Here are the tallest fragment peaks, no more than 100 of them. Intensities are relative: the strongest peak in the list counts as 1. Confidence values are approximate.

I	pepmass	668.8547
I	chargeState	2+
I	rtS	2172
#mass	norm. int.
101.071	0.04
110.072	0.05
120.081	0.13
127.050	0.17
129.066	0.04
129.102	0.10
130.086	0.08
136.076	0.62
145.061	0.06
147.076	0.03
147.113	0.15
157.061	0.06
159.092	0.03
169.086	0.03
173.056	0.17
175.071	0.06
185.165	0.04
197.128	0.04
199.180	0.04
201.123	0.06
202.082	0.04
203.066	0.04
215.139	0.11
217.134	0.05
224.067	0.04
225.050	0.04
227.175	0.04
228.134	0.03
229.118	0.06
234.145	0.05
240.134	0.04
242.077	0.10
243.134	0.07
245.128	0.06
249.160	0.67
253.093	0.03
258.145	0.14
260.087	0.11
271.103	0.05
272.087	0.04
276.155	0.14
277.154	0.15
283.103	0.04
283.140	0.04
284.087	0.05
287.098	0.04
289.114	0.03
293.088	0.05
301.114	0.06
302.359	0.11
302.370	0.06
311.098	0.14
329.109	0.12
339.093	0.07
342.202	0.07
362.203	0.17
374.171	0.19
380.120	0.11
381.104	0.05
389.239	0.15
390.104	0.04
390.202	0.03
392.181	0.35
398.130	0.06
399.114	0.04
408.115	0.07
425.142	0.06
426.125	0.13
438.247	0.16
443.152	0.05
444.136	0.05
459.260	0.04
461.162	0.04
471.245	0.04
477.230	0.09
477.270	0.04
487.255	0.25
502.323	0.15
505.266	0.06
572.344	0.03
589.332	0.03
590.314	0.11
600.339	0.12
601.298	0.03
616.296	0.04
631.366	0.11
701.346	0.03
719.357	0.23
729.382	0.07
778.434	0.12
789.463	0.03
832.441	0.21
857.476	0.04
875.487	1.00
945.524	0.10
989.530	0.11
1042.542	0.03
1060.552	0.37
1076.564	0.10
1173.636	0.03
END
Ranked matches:
- YIDLIEIDGASK (confidence 0.99)
Mods: none
Monoisotopic mass: 1335.6922 Da
Share of listed intensity explained: 42%
Backbone bonds with an ion: 10 of 11
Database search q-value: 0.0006
Protein match: DNA polymerase III subunit gamma/tau (dnaX, A0AAP3MBR0)
Protein positions: 87-98
Precursor neutral mass: 1335.695 Da
Annotation: 147.113 [y1+], 234.145 [y2+], 362.203 [y4+], 477.230 [y5+], 590.314 [y6+], 719.357 [y7+], 832.441 [y8+], 945.524 [y9+], 1060.552 [y10+], 1173.636 [y11+], 277.154 [b2+], 392.181 [b3+], 505.266 [b4+], 129.102 [y1-H2O+], 130.086 [y1-NH3+], 701.346 [y7-H2O+], 1042.542 [y10-H2O+], 374.171 [b3-H2O+], 487.255 [b4-H2O+], 600.339 [b5-H2O+], 729.382 [b6-H2O+], 249.160 [a2+], 477.270 [a4+], 342.202 [int IDL], 471.245 [int DLIE], 136.076 [imm Y]

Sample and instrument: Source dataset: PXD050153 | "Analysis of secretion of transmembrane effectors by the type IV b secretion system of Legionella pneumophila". organism=Legionella pneumophila. The peptides come from proteins digested with trypsin. Precursors were fragmented using HCD; instrument: Q Exactive.